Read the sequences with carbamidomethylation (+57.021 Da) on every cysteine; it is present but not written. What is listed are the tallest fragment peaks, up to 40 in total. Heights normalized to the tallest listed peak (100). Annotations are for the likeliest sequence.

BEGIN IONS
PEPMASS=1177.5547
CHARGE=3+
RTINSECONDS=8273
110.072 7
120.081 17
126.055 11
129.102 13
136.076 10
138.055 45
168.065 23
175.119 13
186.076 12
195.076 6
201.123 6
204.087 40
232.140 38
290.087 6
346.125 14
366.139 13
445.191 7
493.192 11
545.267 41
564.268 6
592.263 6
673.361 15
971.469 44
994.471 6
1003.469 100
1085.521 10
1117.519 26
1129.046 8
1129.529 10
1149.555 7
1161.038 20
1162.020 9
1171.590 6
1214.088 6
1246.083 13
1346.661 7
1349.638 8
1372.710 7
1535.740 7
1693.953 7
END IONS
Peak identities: 1003.469 = y17(2+), 971.469 = y17-CH4SO(2+), 545.267 = y5, 232.140 = y2, 1117.519 = y19(2+), 1161.038 = y20(2+), 120.081 = F immonium, 673.361 = y6, 346.125 = int SEE, 175.119 = y1, 1246.083 = y22(2+), 493.192 = int SEEF, 1085.521 = y19-CH4SO(2+), 1349.638 = y12, 445.191 = b4, 1149.555 = y10, 592.263 = b5, 564.268 = a5, 994.471 = y17-H2O(2+), 1214.088 = y22-CH4SO(2+), 201.123 = int SL
Match: VSEEFFTSLGLSPMPPEFWAESM(ox)LEKPTDGR
Conf.: 90%
Elemental formula: C159H236N36O51S2
Error: +0.0 ppm
Intensity explained: 63%
Source protein: Angiotensin-converting enzyme (Ace, P09470)
Position in protein: 330-360
Neutral mass: 3529.642 Da

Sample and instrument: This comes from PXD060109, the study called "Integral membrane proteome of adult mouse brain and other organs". Taxonomy: Mus musculus. Experimental condition: genotype: wild type; material: lung; extract: integral membrane fraction (carbonate-extracted); time: adult. Protease used: trypsin.